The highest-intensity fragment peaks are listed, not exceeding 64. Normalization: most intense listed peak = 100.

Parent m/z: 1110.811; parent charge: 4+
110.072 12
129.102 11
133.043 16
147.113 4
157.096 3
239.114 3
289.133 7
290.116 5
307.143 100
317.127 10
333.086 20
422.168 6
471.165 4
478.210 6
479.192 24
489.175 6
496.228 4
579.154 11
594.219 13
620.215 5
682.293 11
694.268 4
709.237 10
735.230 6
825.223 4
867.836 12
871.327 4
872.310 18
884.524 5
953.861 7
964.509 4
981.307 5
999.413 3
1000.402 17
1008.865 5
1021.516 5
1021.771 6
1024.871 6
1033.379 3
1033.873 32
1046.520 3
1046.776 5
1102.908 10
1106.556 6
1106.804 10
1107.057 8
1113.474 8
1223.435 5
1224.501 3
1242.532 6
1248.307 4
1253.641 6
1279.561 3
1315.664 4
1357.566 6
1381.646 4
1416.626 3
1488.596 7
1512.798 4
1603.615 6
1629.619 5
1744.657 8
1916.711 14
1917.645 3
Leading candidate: WATHGEPSEVNAHPHVSEHIVVVHNGIIENHEPLREELK
Chance of being right: 60%
Observed mass: 4439.215 Da
Annotation: y1 (147.113), y7 (884.524), y16(2+) (964.509), y26(2+) (1512.798), y26(3+) (1008.865), y33(3+) (1253.641), y35(3+) (1315.664), b4 (496.228), b6 (682.293), b12 (1279.561), b13 (1416.626), y1-H2O (129.102), precursor-NH3(4+) (1106.556), immonium H (110.072), precursor-NH3(4+) iso1 (1106.804), precursor-NH3(4+) iso2 (1107.057)

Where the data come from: Protease used: trypsin. Instrument: Q Exactive HF; fragmentation: HCD.